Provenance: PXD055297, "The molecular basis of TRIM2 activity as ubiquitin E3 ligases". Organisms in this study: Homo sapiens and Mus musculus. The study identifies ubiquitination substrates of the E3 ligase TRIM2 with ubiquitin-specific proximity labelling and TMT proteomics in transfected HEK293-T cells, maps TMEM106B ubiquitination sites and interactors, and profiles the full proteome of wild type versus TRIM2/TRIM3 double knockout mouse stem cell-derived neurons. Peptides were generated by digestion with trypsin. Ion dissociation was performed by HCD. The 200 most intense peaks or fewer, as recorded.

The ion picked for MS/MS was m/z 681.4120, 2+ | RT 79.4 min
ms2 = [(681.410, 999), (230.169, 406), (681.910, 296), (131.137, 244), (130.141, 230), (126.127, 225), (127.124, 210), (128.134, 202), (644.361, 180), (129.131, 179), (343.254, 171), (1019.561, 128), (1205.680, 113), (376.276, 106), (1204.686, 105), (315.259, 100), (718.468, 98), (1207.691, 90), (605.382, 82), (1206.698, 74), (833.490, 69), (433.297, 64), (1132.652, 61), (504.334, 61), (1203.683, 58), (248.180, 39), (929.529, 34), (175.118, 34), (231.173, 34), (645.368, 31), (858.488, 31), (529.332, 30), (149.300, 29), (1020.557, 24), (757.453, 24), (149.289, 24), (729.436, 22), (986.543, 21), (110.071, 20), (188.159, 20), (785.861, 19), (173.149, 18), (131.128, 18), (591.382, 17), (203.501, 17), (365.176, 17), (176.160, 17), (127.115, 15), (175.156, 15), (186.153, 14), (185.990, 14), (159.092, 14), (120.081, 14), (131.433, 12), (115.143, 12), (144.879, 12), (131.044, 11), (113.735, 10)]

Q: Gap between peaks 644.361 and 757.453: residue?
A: The interval measures 113.092 and matches leucine or isoleucine (L/I), residue mass 113.084.

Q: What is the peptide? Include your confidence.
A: (tmt)-LWDLTAGK(tmt) (confidence 99%)

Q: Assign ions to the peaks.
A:
126.127	reporter
127.124	reporter
128.134	reporter
129.131	reporter
130.141	reporter
131.137	reporter
159.092	immonium W
230.169	tag ion
231.173	tag ion isotope
315.259	a1
343.254	b1
376.276	y1
433.297	y2
504.334	y3
529.332	b2
605.382	y4
644.361	b3
645.368	b3 isotope
681.410	prec^2+
681.910	prec^2+ isotope
718.468	y5
757.453	b4
833.490	y6
858.488	b5
929.529	b6
986.543	b7
1019.561	y7
1020.557	y7 isotope